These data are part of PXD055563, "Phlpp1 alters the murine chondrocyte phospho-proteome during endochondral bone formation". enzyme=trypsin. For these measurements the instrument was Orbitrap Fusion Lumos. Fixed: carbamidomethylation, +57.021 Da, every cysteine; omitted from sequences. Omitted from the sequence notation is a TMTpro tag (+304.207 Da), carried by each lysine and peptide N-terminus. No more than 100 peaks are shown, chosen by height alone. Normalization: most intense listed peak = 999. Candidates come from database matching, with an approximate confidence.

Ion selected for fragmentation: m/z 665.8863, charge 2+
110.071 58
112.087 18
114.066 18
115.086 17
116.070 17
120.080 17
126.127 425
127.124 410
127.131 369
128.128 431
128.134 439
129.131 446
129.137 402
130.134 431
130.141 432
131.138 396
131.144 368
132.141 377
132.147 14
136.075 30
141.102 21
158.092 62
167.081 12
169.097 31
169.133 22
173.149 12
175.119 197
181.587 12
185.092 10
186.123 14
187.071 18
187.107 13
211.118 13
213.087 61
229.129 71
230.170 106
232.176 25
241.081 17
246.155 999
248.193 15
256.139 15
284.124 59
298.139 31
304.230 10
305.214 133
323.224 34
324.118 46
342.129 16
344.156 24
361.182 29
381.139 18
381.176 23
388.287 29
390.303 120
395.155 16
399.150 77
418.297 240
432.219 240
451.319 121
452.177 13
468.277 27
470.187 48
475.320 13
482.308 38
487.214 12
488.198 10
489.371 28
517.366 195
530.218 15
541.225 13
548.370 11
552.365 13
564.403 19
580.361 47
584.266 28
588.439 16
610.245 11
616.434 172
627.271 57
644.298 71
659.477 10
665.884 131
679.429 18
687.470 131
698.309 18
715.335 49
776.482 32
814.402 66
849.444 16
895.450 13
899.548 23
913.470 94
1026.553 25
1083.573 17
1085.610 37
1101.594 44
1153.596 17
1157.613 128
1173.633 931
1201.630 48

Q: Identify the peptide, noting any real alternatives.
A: LVVAPDADAR (confidence 99%)

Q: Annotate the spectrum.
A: 246.155: y2; 129.131: reporter ion; 128.134: reporter ion; 130.141: reporter ion; 130.134: reporter ion; 128.128: reporter ion; 126.127: reporter ion; 127.124: reporter ion; 129.137: reporter ion; 131.138: reporter ion; 132.141: reporter ion; 127.131: reporter ion; 131.144: reporter ion; 418.297: b1; 432.219: y4; 175.119: y1; 517.366: b2; 616.434: b3; 305.214: tag ion; 665.884: parent^2+; 687.470: b4; 390.303: a1; 913.470: y9; 399.150: internal PDAD; 644.298: y6; 229.129: y2-17; 814.402: y8; 158.092: y1-17; 213.087: internal PD; 284.124: internal APD; 627.271: y6-17; 715.335: y7; 470.187: internal PDADA; 1085.610: b8; 169.097: internal AP; 361.182: y3; 489.371: a2; 344.156: y3-17; 899.548: b6; 141.102: internal AP-28; 698.309: y7-17; 112.087: immonium R-17; 187.071: internal DA; 588.439: a3; 530.218: y5-17; 132.147: reporter ion; 185.092: internal PD-28; 659.477: a4